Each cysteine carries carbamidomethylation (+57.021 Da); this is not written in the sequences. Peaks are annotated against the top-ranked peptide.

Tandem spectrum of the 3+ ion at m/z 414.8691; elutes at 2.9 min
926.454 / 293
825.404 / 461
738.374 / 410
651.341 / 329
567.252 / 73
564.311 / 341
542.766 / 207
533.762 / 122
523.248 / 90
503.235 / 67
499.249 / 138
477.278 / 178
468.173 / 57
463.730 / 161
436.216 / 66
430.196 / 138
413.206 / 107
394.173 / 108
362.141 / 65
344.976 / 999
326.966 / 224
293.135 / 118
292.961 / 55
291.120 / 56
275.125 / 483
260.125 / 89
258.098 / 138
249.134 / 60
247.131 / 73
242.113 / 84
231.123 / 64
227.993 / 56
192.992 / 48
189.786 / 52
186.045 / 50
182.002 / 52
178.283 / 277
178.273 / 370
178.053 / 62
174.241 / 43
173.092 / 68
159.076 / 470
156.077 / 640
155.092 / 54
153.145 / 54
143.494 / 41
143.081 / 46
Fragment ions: 477.278 -> y(4), 564.311 -> y(5), 651.341 -> y(6), 738.374 -> y(7), 825.404 -> y(8), 413.206 -> y(8)²⁺, 926.454 -> y(9), 463.730 -> y(9)²⁺, 499.249 -> y(10)²⁺, 542.766 -> y(11)²⁺, 159.076 -> b(2), 533.762 -> y(11)-H2O²⁺, 242.113 -> int. SAT-H2O, 260.125 -> int. SAT
Leading candidate: SASATSSSSSSRK (prob. 0.99)
Theoretical neutral mass: 1241.5848 Da | Cleavages seen: 8 of 12 | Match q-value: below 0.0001 | Precursor neutral mass: 1241.585 Da | Stretches of unproven order: S1-A2, S10-K13

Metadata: Species in the dataset: Homo sapiens and Mus musculus. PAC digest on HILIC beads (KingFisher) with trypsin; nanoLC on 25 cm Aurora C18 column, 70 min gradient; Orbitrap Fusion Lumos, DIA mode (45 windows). Sample details: genotype: JMJD5 wild type. Proteins were subjected to digestion with trypsin. Setup: Orbitrap Fusion Lumos, HCD.